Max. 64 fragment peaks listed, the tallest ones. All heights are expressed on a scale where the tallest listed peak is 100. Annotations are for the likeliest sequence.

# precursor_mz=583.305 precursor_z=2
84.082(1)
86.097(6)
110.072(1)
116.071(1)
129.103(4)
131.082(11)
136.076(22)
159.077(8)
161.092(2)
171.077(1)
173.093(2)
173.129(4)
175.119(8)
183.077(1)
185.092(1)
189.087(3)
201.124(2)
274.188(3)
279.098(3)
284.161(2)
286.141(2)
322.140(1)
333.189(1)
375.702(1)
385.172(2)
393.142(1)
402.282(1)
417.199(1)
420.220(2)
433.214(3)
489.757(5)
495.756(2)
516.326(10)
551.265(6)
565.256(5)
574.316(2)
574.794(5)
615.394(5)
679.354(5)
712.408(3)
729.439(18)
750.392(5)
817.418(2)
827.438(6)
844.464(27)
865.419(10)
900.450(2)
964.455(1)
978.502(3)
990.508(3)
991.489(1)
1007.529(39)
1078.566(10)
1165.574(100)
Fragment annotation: {"y1 +R": 175.12, "y2 +V": 274.19, "y3 +K": 402.28, "y4 +N": 516.33, "y5 +V": 615.39, "y6 +N": 729.44, "y7 +D": 844.46, "y8 +Y": 1007.53, "y9 +A": 1078.57, "b2 +SA": 159.08, "b3 +Y": 322.14, "b9": 991.49, "y6-17": 712.41, "y7-17": 827.44, "y8-17": 990.51, "y8-17^2": 495.76, "a2": 131.08, "p-17^2": 574.79, "internal YD": 279.10, "internal YDN": 393.14, "K-17 immonium": 84.08, "Y immonium": 136.08}
Top hit: SAYDNVNKVR
Reliability: firm, 99%
Modified residues: none
Elemental formula: C49H80N16O17
Theoretical neutral mass: 1164.5887 Da
Explained intensity: 50%
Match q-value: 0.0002
Source protein: Mitogen-activated protein kinase 1 (MAPK1, P28482)
Measured neutral mass: 1164.595 Da
Order not fixed by the main ion series: none
Looks chimeric with: STIDAKMASSR, 2+, precursor 583.80. Ions: b2 189.09, b4 417.20, y4 420.22, y5 551.27, y6 679.35, y7 750.39, y8 865.42, y9 978.50

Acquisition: The sample originates from Homo sapiens. No digest: the peptides were measured without adding a protease. Acquisition instrument: orbitrap.